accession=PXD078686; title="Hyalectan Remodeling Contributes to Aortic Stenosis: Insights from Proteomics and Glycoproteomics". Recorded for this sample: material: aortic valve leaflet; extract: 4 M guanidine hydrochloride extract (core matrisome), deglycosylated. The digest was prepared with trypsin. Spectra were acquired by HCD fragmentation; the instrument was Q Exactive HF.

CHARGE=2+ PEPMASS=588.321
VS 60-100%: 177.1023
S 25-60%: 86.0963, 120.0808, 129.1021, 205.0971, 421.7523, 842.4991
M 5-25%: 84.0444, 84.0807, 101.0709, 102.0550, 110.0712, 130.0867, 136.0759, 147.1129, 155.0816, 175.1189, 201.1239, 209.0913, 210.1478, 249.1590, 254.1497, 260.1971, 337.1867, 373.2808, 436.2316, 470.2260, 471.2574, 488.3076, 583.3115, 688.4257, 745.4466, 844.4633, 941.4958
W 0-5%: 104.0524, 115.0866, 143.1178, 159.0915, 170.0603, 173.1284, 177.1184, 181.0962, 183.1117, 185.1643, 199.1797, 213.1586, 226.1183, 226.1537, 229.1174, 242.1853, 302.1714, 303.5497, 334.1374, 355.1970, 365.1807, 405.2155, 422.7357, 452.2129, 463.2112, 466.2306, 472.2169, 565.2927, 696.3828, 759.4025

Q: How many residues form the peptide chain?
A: Residue count: 11.

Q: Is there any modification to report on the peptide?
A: Yes. To report: deamidation on N8.

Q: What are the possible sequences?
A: {"GFEPGVTN[Deamidated]ILK": 0.99}

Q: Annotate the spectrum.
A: 147.1129 [y1], 260.1971 [y2], 373.2808 [y3], 488.3076 [y4], 688.4257 [y6], 745.4466 [y7], 842.4991 [y8], 421.7523 [y8²⁺], 205.0971 [b2], 334.1374 [b3], 129.1021 [y1-H2O], 130.0867 [y1-NH3], 242.1853 [y2-H2O], 177.1023 [a2], 155.0816 [internal PG], 173.1284 [internal VT-CO], 183.1117 [internal VT-H2O], 201.1239 [internal VT], 229.1174 [internal N[Deamidated]I], 254.1497 [internal PGV], 355.1970 [internal PGVT], 470.2260 [internal PGVTN[Deamidated]], 583.3115 [internal PGVTN[Deamidated]I], 84.0444 [Imm-E-H2O], 84.0807 [Imm-K-NH3], 86.0963 [Imm-L/I], 102.0550 [Imm-E], 120.0808 [Imm-F]

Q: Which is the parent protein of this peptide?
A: Periostin (POSTN, Q15063), residues 576 to 586.

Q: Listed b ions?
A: b2 and b3.